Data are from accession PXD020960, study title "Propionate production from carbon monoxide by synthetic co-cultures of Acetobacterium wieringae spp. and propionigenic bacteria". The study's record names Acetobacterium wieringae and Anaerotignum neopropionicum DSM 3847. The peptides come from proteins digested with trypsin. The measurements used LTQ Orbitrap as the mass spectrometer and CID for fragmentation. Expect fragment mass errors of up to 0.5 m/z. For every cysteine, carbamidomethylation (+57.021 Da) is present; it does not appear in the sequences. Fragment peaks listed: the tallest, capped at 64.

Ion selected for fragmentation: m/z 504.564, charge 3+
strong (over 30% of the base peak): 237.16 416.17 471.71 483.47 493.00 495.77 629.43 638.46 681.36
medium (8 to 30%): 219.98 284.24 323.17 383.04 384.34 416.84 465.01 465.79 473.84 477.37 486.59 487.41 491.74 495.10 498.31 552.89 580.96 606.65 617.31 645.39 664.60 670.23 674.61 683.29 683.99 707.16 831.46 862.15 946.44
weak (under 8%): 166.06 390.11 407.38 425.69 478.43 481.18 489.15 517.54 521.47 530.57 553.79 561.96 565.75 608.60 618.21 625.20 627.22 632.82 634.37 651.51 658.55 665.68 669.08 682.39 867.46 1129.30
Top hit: VHDTLDGEM[Oxidation]DVHK (prob. 0.99)
Modified residues: oxidation on M9
Cleavages seen: 11 of 12
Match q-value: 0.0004
Cleavage: one end was not made by the enzyme
Order not shown by the fragments: G7-E8
Peak labels: y2 (284.24); y3 (383.04); y4 (498.31); y5 (645.39); y5 2+ (323.17); y7 (831.46); y7 2+ (416.17); y8 (946.44); y8 2+ (473.84); y9 2+ (530.57); y10 2+ (580.96); y11 2+ (638.46); y12 2+ (707.16); y12 3+ (471.71); b2 (237.16); b6 (681.36); b8 (867.46); b10 (1129.30); b12 2+ (683.29); y4-NH3 (481.18); y7-H2O 2+ (407.38); y9-H2O 2+ (521.47); y11-H2O 2+ (629.43); b12-H2O 2+ (674.61); b6 isotope (682.39)